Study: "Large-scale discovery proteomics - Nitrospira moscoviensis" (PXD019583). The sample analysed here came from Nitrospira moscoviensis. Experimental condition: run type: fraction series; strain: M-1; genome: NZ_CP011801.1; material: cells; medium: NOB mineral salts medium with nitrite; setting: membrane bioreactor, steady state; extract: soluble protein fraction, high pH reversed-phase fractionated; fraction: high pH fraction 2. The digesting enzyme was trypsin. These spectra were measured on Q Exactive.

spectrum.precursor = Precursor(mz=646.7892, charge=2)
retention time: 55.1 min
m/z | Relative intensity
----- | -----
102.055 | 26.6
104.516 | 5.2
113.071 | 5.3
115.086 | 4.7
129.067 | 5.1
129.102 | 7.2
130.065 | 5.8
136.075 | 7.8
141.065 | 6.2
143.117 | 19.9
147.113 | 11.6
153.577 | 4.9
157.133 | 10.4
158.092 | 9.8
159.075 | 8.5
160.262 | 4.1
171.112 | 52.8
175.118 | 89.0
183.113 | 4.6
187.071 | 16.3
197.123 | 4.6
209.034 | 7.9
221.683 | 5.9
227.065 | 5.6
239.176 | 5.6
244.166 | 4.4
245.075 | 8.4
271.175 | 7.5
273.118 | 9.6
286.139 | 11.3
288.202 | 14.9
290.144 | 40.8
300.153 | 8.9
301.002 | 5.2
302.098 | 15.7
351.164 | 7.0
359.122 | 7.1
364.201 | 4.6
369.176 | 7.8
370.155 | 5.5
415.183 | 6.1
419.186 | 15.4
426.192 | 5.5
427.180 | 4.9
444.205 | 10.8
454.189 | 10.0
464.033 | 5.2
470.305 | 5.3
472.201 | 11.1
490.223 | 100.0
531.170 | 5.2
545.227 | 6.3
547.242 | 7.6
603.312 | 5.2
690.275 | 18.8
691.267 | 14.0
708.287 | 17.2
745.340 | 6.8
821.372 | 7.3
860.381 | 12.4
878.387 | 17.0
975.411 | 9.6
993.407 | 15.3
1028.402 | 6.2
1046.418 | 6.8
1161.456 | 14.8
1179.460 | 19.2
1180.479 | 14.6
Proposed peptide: IGEDGLW[Dioxidation]AEDR (0.90)
PTMs: dioxidation on W7; Chemical formula: C54H81N15O22; Monoisotopic mass: 1291.5681 Da; Precursor mass error: -3.3 ppm; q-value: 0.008
Interpreted peaks: {"immonium E": 102.055, "a2": 143.117, "y1-NH3": 158.092, "GE-CO internal": 159.075, "b2": 171.112, "y1": 175.118, "GE internal": 187.071, "ED-H2O internal": 227.065, "ED internal": 245.075, "y2-NH3": 273.118, "DGL internal": 286.139, "y2": 290.144, "b3": 300.153, "GED internal": 302.098, "b4": 415.183, "y3": 419.186, "a5": 444.205, "b5-H2O": 454.189, "b5": 472.201, "y4": 490.223, "y5-H2O": 690.275, "y5-NH3": 691.267, "y5": 708.287, "y6": 821.372, "y7-H2O": 860.381, "y7": 878.387, "y8-H2O": 975.411}